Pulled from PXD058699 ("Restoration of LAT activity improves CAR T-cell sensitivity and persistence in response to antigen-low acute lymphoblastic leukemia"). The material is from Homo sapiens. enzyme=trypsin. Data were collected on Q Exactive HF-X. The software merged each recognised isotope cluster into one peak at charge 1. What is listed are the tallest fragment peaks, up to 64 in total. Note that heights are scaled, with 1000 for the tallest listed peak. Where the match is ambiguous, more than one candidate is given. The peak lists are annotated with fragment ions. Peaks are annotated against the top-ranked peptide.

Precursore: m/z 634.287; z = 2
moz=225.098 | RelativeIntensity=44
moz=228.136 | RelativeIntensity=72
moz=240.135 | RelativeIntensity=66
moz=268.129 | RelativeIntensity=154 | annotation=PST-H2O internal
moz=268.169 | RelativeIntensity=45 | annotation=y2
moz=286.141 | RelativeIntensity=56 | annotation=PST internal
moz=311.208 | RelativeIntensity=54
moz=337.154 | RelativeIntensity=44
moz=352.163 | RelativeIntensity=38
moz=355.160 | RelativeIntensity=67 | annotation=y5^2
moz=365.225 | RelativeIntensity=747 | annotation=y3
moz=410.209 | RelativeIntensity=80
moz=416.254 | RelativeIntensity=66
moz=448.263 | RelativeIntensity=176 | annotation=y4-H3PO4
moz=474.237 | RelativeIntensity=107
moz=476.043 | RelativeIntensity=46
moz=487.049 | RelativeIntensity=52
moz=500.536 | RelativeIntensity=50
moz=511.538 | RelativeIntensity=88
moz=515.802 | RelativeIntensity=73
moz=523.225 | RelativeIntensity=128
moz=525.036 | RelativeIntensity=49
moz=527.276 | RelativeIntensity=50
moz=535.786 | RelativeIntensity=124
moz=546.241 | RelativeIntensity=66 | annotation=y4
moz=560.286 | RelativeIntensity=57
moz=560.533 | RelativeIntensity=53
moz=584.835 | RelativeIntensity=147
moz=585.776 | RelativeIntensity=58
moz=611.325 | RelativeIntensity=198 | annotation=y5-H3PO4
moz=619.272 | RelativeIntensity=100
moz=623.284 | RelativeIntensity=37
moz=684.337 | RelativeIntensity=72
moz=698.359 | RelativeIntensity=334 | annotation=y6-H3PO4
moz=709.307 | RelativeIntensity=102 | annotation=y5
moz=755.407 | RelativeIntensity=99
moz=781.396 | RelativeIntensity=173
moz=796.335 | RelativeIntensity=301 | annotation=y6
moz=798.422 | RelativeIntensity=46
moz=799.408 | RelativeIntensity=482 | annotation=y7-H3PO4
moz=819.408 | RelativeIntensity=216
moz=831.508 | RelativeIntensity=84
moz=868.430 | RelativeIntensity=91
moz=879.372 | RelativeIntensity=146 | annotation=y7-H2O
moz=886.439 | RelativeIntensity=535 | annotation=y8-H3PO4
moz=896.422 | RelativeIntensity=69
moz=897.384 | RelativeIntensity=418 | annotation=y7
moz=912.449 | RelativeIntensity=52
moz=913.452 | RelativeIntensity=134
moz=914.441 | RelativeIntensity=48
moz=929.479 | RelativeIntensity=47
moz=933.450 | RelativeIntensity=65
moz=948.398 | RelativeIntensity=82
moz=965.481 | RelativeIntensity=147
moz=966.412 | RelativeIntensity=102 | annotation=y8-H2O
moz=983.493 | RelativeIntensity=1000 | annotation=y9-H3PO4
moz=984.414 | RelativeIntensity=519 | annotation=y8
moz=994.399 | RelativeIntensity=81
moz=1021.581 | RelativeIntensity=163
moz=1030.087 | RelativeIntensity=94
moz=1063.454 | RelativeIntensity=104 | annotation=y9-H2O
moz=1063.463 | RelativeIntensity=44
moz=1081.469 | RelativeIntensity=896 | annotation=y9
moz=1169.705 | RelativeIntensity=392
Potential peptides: {"VSPSTSYT[+79.9663]PSR[+6.0201]": "99%"}
Elemental formula: C44[13C]6H81N14O22P | Theoretical neutral mass: 1266.5589 Da | Share of listed intensity explained: 62% | Cleavages seen: 8 of 10 | Protein match: Mini-chromosome maintenance complex-binding protein (MCMBP, Q9BTE3) | Protein positions: 153-163 | Species: Homo sapiens | Stretches of unproven order: V1-S2, S10-R11